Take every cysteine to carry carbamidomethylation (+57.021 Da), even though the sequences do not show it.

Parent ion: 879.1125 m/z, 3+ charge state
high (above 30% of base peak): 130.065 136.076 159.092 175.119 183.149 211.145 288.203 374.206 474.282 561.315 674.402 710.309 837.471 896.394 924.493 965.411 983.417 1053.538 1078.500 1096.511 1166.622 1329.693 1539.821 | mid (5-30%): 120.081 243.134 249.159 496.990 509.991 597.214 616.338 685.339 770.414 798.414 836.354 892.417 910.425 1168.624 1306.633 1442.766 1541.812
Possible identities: {"GSHEDALWSLPLYLESYLSWIR": 0.99}
PTMs: none; Molecular formula: C124H179N29O35; Precursor mass error: +1.5 ppm; Organism: Homo sapiens; Order taken from the database: G1-L7
Fragment ions: 175.119 y1+; 288.203 y2+; 474.282 y3+; 561.315 y4+; 674.402 y5+; 837.471 y6+; 924.493 y7+; 1053.538 y8+; 1166.622 y9+; 1329.693 y10+; 1442.766 y11+; 1539.821 y12+; 770.414 y12++; 710.309 b7+; 896.394 b8+; 983.417 b9+; 1096.511 b10+; 1306.633 b12+; 965.411 b9-H2O+; 1078.500 b10-H2O+; 183.149 int. LP-CO; 211.145 int. LP; 243.134 int. LE; 374.206 int. PLY; 616.338 int. PLYLE; 136.076 Imm-Y; 159.092 Imm-W

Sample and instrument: The sample comes from Homo sapiens. Proteins were subjected to digestion with trypsin. Acquired with HCD fragmentation.